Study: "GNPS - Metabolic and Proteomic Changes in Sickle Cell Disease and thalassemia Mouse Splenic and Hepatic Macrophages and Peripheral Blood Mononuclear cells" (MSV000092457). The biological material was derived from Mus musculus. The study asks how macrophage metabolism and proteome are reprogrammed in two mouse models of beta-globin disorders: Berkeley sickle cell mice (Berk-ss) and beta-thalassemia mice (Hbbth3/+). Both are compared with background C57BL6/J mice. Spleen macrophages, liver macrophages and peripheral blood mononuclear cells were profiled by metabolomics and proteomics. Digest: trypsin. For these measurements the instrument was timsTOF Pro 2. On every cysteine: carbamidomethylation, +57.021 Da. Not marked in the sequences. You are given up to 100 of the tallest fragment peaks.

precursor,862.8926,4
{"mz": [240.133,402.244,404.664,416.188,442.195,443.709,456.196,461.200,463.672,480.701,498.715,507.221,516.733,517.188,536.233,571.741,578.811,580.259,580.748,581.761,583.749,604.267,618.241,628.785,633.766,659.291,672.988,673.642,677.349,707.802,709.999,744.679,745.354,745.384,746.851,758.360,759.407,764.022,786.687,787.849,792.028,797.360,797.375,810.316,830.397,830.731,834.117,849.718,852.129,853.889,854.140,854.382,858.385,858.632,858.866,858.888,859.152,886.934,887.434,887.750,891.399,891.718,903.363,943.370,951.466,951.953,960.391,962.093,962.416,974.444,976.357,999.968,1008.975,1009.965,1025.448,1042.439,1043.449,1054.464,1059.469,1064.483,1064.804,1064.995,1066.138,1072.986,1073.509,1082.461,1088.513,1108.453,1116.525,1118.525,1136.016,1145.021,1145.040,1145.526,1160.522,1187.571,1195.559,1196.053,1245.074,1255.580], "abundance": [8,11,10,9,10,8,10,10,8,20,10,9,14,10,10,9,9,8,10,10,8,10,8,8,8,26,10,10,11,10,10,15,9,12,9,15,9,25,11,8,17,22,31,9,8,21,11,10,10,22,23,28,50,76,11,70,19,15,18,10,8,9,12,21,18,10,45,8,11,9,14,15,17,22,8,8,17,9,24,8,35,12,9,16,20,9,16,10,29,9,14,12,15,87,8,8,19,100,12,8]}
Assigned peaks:
- y3 +LNR, 402.244
- y6 +DEI, 759.407
- y9 +AEE, 1088.513
- y15++, 886.934
- y16++ +E, 951.466
- y17++ +D, 1008.975
- y17+++, 672.988
- y18++ +Q, 1072.986
- y19++ +S, 1116.525
- y19+++, 744.679
- y20++ +G, 1145.021
- y21++ +T, 1195.559
- y21+++, 797.375
- y22++ +V, 1245.074
- y22+++, 830.397
- y24+++ +DG, 887.750
- y29+++, 1064.804
- b6, 659.291
- b8 +ED, 903.363
- b9 +G, 960.391
- b9++, 480.701
- b10 +V, 1059.469
- b11 +T, 1160.522
- b11++, 580.748
- b24+++, 854.382
- y17-H2O++, 999.968
- y18-NH3++, 1064.483
- y20-H2O++, 1136.016
- b2-NH3, 240.133
- b4-NH3, 442.195
- b9-NH3, 943.370
- b10-NH3, 1042.439
- b11-H2O++, 571.741
- b14-H2O++, 707.802
- b21-NH3++, 1108.453
- parent-H2O++++, 858.385
- parent-NH3++++, 858.632
- y22+++ 13C, 830.731
- parent-NH3++++ 13C, 858.888
- y15++ 13C, 887.434
Candidate sequences:
1. QKSDAEEDGVTGSQDEEDSKPKAEEDEILNR - 99%
Chemical formula: C138H222N40O63 | Bond coverage: 16 of 30 | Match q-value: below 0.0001 | From protein: Calnexin (Canx, P35564) | Organism: Mus musculus | Precursor neutral mass: 3447.541 Da